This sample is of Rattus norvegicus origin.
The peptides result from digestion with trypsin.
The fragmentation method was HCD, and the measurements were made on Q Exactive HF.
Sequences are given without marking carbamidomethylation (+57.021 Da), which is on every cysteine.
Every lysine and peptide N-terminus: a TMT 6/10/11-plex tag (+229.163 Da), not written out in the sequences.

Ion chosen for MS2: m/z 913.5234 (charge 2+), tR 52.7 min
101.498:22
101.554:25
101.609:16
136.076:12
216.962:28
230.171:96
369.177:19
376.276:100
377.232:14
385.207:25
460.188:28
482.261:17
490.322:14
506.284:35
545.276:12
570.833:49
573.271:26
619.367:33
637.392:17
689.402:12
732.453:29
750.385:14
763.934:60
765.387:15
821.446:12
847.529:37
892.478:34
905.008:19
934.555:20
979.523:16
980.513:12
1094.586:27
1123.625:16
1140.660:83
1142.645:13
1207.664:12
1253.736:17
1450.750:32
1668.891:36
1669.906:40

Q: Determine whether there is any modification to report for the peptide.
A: No, none.

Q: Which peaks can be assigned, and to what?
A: {"376.276": "y1 +K", "490.322": "y2 +N", "637.392": "y3 +F", "847.529": "y5 +PL", "934.555": "y6 +S", "1094.586": "y7 +C", "1207.664": "y8 +L", "377.232": "b1 +F", "506.284": "b2 +E", "619.367": "b3 +L", "732.453": "b4 +L", "892.478": "b5 +C", "979.523": "b6 +S", "1450.750": "b10", "905.008": "parent-NH3++", "230.171": "tag ion"}

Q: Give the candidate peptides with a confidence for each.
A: FELLCSPLFNK 99%

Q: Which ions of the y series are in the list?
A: y1, y2, y3, y5, y6, y7 and y8.